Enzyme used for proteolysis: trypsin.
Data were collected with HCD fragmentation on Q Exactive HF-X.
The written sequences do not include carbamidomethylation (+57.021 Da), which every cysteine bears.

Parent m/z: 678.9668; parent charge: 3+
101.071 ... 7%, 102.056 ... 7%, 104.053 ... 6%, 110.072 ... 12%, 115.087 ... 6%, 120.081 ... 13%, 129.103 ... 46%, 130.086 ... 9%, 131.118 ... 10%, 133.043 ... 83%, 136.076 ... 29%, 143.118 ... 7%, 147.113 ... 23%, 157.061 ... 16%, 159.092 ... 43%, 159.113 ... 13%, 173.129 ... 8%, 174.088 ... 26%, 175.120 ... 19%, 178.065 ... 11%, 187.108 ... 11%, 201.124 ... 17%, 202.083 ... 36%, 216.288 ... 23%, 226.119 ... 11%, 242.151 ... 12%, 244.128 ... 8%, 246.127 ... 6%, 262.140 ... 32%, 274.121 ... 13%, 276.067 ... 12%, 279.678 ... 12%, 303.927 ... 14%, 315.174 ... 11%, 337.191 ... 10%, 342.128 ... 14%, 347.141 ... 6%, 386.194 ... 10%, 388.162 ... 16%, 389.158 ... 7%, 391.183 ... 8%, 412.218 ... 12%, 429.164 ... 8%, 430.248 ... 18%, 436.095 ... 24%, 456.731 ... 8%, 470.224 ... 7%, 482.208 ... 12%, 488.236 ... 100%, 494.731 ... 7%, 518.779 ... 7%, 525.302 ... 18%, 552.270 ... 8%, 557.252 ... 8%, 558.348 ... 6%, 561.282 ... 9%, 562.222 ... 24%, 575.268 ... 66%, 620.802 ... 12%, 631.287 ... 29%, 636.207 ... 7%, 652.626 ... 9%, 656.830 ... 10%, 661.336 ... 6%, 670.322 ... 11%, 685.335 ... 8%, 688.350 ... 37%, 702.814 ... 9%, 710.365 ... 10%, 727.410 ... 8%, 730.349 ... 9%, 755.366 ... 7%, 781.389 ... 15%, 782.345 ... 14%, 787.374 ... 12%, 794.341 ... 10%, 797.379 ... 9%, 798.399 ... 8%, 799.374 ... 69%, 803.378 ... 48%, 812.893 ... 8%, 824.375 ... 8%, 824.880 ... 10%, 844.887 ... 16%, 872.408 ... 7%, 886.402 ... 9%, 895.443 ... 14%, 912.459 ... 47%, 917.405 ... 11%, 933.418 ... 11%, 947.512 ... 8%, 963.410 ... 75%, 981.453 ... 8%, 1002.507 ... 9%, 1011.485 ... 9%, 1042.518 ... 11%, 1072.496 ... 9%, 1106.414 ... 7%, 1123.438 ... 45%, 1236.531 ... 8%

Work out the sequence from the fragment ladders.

Precursor record: m/z 678.9668 | charge 3+ | neutral mass 2033.879 Da.

Series: y; read from: C-terminus; start: water plus a proton (19.018):
y1 147.113: +128.095 = K
y2 262.140: +115.027 = D
y3 391.183: +129.043 = E
y4 488.236: +97.053 = P
y5 575.268: +87.032 = S
y6 688.350: +113.082 = L/I
y7 803.378: +115.028 = D
y8 963.410: +160.032 = C(+57.02)
y9 1123.438: +160.028 = C(+57.02)
y10 1236.531: +113.093 = L/I
From the end of the y ladder to the whole peptide (MH+): 798.35 = a stretch that the mass alone does not identify

From the N-terminus, the b series, with one proton (1.007) as its origin:
b2 202.083: +201.076 = a mass that would fit N + S
b3 388.162: +186.079 = W
b5 631.287: +243.125 = a mass that would fit D + K, or R + S
b7 799.374: +168.087 = a mass that would fit A + P
b8 912.459: +113.085 = L/I
b9 1072.496: +160.037 = C(+57.02)

So far the sequence reads [201.076 Da]W[243.125 Da][168.087 Da]LCCDLSPEDK, with masses in place of the unread parts. L is written for L/I.

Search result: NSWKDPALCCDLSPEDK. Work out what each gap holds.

201.076 = NS (calculated 201.075)
243.125 = KD (calculated 243.122)
168.087 = PA (calculated 168.090)
Whole peptide: calculated 2033.882 Da, measured 2033.879.

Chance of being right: 0.99
Fragment annotation: {"y4": 488.24, "Imm-C(cam)": 133.04, "y8": 963.41, "b7": 799.37, "y5": 575.27, "y7": 803.38, "b8": 912.46, "y1-H2O": 129.10, "y9": 1123.44, "Imm-W": 159.09, "y6": 688.35, "b2": 202.08, "y2": 262.14, "b5": 631.29, "a2": 174.09, "int CCD": 436.10, "y9(2+)": 562.22, "y1": 147.11, "int LS": 201.12, "b3": 388.16, "int PED": 342.13, "b7-NH3": 782.35, "int SW": 274.12, "int CD": 276.07, "int KDPA": 412.22, "y8(2+)": 482.21, "y15(2+)": 917.41, "y14(2+) M+1": 824.88, "y1-NH3": 130.09, "y12(2+)": 702.81, "b9": 1072.50, "int LS-CO": 173.13, "y14(2+)": 824.38, "y3": 391.18, "b8(2+)": 456.73, "y10": 1236.53, "y2-H2O": 244.13, "y5-H2O": 557.25, "int SPED": 429.16, "y9-NH3": 1106.41, "y4-H2O": 470.22, "Imm-E": 102.06}